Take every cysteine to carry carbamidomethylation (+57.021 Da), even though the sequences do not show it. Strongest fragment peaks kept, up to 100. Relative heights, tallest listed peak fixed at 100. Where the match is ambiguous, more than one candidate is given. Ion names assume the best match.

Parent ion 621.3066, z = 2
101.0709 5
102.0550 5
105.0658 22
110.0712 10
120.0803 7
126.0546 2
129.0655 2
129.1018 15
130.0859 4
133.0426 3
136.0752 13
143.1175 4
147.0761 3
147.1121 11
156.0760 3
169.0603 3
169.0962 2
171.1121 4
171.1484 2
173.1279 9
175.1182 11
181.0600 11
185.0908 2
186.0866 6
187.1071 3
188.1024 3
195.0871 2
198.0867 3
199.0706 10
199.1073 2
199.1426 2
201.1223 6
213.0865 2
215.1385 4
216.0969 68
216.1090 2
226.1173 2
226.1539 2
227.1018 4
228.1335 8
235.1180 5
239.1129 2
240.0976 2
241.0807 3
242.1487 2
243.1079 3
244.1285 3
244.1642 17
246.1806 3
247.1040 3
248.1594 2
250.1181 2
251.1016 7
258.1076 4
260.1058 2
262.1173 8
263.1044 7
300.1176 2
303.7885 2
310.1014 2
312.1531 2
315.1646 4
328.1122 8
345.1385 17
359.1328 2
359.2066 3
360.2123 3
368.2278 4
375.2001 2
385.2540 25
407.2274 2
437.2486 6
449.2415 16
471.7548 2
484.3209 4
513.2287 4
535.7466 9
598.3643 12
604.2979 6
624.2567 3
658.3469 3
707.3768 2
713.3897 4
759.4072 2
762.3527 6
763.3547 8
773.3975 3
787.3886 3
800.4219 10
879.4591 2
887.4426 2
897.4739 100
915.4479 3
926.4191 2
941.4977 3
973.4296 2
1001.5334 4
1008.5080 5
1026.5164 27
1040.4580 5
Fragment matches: 101.07 -> imm(Q); 102.06 -> imm(E); 175.12 -> y1; 185.09 -> internal-PS; 188.10 -> a2; 198.09 -> b2-H2O; 199.07 -> b2-NH3; 199.11 -> internal-EP-CO; 216.10 -> b2; 227.10 -> internal-EP; 240.10 -> internal-QE-H2O; 258.11 -> internal-QE; 300.12 -> internal-PSD; 328.11 -> b3-NH3; 345.14 -> b3; 368.23 -> y3-NH3; 385.25 -> y3; 449.24 -> y8++; 484.32 -> y4; 513.23 -> internal-PSDNV; 598.36 -> y5; 713.39 -> y6; 800.42 -> y7; 879.46 -> y8-H2O; 897.47 -> y8; 1008.51 -> y9-H2O; 1026.52 -> y9
Assignment: SQEPSDNVPLR [confident, 99%]
Chemical formula: C51H84N16O20
Theoretical neutral mass: 1240.6048 Da
Bond coverage: 8 of 10
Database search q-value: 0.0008
Residues whose order the peaks leave open: S1-Q2, P9-L10

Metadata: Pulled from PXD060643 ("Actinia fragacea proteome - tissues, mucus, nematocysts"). Derived from Actinia fragacea. Recorded for this sample: extract: SDT buffer protein extract, trypsin digest. The protease here was trypsin. The mass spectrometer used was Q Exactive HF, with HCD as the fragmentation method.